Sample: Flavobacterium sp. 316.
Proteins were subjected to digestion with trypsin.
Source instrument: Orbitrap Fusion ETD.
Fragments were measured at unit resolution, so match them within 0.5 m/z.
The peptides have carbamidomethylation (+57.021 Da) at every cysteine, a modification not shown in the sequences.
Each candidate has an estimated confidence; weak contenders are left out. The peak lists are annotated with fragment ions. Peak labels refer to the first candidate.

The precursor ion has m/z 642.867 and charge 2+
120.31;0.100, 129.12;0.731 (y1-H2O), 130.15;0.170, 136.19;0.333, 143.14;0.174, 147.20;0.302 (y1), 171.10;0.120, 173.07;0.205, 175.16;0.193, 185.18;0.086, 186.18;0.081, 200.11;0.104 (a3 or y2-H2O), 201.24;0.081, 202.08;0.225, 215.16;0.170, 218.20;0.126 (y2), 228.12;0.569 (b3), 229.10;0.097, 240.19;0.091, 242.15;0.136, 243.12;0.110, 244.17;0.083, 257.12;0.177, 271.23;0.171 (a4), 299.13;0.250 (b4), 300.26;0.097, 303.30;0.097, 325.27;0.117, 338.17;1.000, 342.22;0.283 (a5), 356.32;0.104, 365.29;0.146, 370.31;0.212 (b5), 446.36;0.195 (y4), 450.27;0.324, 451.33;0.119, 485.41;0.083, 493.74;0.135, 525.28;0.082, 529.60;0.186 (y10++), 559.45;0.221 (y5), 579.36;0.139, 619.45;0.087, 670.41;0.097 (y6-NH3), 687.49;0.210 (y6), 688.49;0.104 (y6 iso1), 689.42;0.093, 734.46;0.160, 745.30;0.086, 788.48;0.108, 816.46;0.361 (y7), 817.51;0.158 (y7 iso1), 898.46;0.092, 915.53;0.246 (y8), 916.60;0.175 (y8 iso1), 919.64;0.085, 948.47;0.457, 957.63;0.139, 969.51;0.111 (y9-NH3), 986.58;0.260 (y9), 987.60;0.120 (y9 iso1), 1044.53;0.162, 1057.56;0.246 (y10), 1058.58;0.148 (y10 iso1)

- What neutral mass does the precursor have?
  1283.719 Da, which is the difference m/z − 1.00728 multiplied by 2.

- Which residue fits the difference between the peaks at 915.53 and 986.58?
  The residue matching the gap of 71.05 is alanine (A), residue mass 71.04.

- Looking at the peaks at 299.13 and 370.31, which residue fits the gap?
  The peaks are 71.18 apart, matching alanine (A) with residue mass 71.04.

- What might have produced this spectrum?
  GGIAAVEKLNNAK, very high

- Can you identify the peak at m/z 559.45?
  The peak at m/z 559.45 is assigned to y5, which represents the last 5 residues (LNNAK), charge 1+.

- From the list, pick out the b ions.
  b3, b4 and b5.

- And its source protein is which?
  Phosphoserine aminotransferase (serC, A0A444VUA8, Flavobacterium anhuiense), residues 255 to 267.